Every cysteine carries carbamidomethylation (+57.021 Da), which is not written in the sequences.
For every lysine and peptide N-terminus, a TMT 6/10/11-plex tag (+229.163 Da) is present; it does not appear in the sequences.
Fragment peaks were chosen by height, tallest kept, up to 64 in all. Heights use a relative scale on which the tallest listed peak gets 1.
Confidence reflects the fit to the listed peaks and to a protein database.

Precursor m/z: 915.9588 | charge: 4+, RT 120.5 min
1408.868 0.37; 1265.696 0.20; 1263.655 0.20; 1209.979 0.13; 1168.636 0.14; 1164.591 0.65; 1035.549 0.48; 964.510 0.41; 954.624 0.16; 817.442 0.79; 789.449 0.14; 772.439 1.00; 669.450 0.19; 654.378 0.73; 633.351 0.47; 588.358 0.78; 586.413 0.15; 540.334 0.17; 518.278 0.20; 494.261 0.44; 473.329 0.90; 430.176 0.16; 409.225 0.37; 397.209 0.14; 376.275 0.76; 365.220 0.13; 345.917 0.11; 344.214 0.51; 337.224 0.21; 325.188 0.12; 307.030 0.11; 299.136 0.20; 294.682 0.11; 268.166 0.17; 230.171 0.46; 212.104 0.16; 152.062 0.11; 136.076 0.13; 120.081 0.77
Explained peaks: 376.275: y1, 588.358: y3, 294.682: y3²⁺, 772.439: y5, 1168.636: y9, 1265.696: y10, 633.351: y10²⁺, 344.214: b1, 540.334: b3, 654.378: b4, 817.442: b5, 964.510: b6, 1035.549: b7, 1164.591: b8, 1263.655: b9, 789.449: a5, 268.166: PGI internal, 299.136: PSN internal, 365.220: PPGI internal, 397.209: PGIE internal, 430.176: PSNM internal, 494.261: PPGIE internal, 120.081: immonium F, 136.076: immonium Y, 230.171: whole tag
Putative peptide: NPVNYFAEVEQLAFDPSNMPPGIEPSPDK (90%)
Modifications: only the fixed ones
Elemental formula: C160[13C]8H252N36[15N]2O51S
Monoisotopic mass: 3659.8223 Da
Cleavages seen: 13 of 28
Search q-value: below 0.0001
Neutral mass: 3659.806 Da
Order taken from the database: P2-V3, E10-M19, P21-E24, P25-S26, P27-D28

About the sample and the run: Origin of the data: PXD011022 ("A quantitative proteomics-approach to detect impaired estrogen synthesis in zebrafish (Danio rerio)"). The sample was prepared from Danio rerio. Recorded for this sample: material: testis; time: 21 days exposure. The sample was digested using trypsin. Run on Q Exactive.